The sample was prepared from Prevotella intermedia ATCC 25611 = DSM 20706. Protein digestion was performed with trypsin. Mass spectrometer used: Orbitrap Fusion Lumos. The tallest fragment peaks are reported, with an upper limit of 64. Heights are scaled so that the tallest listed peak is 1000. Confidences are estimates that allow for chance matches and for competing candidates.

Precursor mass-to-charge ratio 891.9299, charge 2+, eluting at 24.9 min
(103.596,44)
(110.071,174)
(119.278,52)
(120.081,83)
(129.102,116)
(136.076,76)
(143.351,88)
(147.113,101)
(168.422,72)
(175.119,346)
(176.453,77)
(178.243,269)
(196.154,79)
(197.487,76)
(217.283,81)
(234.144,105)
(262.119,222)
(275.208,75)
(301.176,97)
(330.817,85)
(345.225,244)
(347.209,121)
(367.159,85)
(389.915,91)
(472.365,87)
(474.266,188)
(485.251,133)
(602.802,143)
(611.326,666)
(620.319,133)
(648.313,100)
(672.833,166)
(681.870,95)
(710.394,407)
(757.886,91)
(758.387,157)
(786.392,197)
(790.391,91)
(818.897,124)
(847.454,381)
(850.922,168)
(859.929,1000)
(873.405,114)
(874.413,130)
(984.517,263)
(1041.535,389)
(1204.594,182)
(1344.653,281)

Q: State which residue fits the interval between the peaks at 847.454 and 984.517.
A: The spacing comes out at 137.063. That corresponds to histidine (H), residue mass 137.059.

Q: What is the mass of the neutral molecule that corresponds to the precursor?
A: In daltons, 1781.845, from (m/z − 1.00728) × 2.

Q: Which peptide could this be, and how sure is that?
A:
#1 FGGIGM[Oxidation]YGHHVHEAVR	99%

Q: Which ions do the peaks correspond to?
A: 859.929 precursor-CH4SO^2+, 611.326 y5, 710.394 y6, 1041.535 y9, 847.454 y7, 175.119 y1, 1344.653 y12-CH4SO, 984.517 y8, 345.225 y3, 262.119 b3, 474.266 y4, 1204.594 y10, 110.071 imm(H), 602.802 y10^2+, 120.081 imm(F), 136.076 imm(Y)